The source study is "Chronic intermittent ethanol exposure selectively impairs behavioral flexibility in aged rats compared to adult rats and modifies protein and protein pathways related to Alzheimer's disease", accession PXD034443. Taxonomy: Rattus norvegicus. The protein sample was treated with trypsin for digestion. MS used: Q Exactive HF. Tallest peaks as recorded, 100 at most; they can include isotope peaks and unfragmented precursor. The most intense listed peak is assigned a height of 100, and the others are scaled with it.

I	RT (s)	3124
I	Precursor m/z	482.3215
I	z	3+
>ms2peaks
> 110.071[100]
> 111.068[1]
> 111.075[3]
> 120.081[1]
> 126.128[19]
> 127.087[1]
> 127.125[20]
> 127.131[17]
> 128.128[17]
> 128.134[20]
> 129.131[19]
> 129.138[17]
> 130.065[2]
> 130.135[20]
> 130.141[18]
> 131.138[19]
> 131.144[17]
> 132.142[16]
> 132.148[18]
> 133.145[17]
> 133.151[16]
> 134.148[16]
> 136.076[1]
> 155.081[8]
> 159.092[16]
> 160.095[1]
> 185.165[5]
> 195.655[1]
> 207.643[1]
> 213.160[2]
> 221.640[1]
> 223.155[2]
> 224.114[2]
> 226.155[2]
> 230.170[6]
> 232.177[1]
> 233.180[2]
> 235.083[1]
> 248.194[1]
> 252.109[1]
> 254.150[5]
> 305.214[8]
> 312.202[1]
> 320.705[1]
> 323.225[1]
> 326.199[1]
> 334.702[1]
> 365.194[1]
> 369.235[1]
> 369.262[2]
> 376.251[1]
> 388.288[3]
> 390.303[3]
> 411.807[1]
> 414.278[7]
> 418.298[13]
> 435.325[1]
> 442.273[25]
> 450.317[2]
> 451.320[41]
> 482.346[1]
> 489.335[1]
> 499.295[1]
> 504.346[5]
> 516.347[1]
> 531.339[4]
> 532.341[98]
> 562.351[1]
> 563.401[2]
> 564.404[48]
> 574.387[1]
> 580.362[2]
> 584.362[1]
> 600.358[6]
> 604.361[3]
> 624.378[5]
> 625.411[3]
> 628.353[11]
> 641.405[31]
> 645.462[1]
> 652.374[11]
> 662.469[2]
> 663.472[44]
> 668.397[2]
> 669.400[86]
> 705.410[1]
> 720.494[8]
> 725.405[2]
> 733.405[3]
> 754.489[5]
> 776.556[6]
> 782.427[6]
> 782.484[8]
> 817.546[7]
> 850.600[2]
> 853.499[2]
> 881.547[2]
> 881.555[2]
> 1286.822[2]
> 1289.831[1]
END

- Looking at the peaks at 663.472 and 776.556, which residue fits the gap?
  A residue mass of 113.084, that of leucine or isoleucine (L/I), matches the observed gap of 113.084.

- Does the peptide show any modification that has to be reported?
  Yes, the peptide bears a TMTpro tag on the N-terminus and a TMTpro tag on K7.

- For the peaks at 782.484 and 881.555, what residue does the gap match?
  Here the gap is 99.071, a match for valine (V) with its residue mass of 99.068.

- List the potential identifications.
  [+304.2071]-INHIVLK[+304.2071]
Assignment confidence: 99%

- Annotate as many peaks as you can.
  H immonium (110.071); H immonium isotope (111.075); reporter ion (126.128); reporter ion (127.125); reporter ion (127.131); reporter ion (128.128); reporter ion (128.134); reporter ion (129.131); reporter ion (129.138); reporter ion (130.135); reporter ion (130.141); reporter ion (131.138); reporter ion (131.144); reporter ion (132.142); reporter ion (132.148); reporter ion (133.145); reporter ion (133.151); reporter ion (134.148); internal-IV-CO (185.165); internal-IV (213.160); internal-NH-CO (224.114); internal-NH (252.109); tag ion (305.214); b3-H2O++ (326.199); internal-NHI (365.194); a1 (390.303); b1 (418.298); y1 (451.320); a2 (504.346); b2 (532.341); y2 (564.404); a3 (641.405); y3-H2O (645.462); b3-NH3 (652.374); y3 (663.472); b3 (669.400); a4 (754.489); y4 (776.556); b4 (782.484); b5 (881.555)

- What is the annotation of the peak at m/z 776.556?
  Assignment for m/z 776.556: y4, i.e. the last 4 residues (IVLK), charge 1+.